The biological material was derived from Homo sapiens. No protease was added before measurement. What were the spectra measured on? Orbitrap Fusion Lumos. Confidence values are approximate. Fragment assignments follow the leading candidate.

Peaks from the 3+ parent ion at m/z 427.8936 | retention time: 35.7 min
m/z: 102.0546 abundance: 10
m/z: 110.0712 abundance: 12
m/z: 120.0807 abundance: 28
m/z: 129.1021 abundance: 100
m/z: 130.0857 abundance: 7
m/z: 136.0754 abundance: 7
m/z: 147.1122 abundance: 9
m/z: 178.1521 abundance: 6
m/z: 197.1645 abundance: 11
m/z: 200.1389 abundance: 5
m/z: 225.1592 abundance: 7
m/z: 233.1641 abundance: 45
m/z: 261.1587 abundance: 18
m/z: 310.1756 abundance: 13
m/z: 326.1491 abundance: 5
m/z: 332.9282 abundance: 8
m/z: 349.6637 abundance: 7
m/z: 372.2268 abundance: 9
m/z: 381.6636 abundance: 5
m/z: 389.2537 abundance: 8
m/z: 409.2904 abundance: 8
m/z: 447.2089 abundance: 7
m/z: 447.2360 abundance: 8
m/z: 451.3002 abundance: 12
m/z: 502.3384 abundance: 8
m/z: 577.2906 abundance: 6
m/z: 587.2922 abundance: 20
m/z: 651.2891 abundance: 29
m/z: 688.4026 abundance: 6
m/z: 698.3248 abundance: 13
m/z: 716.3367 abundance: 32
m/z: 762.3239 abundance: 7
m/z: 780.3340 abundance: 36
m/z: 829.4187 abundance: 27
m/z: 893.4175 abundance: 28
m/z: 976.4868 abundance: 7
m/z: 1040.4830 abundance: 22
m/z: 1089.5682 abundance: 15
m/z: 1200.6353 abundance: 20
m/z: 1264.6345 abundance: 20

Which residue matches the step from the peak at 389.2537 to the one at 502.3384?
A difference of 113.0847 is observed; it matches leucine or isoleucine (L/I), residue mass 113.0841.

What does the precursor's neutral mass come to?
Using (m/z − 1.00728) × 3, the mass is 1280.659 Da.

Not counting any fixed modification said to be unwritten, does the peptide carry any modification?
Yes (oxidation on M7).

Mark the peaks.
imm(E) at 102.0546; imm(H) at 110.0712; imm(F) at 120.0807; y1-H2O+ at 129.1021; y1-NH3+ at 130.0857; imm(Y) at 136.0754; y1+ at 147.1122; b2-NH3+ at 225.1592; int(LF-CO) at 233.1641; int(LF) at 261.1587; y2+ at 310.1756; y5++ at 326.1491; b3-NH3+ at 372.2268; y6-H2O++ at 381.6636; b3+ at 389.2537; y7++ at 447.2089; y3+ at 447.2360; b4+ at 502.3384; y9++ at 577.2906; y5-CH4SO+ at 587.2922; y5+ at 651.2891; b6+ at 688.4026; y6-CH4SO+ at 716.3367; y6-H2O+ at 762.3239; y6+ at 780.3340; y7-CH4SO+ at 829.4187; y7+ at 893.4175; y8-CH4SO+ at 976.4868; y8+ at 1040.4830; y9-CH4SO+ at 1089.5682

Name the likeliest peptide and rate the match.
KLFLEGM[Oxidation]HYK, probability 99%

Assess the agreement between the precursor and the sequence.
Calculation gives m/z 427.8935, hence an error of +0.2 ppm.

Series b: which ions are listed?
b3, b4 and b6.

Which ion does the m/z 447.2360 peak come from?
m/z 447.2360 is y3+: the last 3 residues (HYK), charge 1+.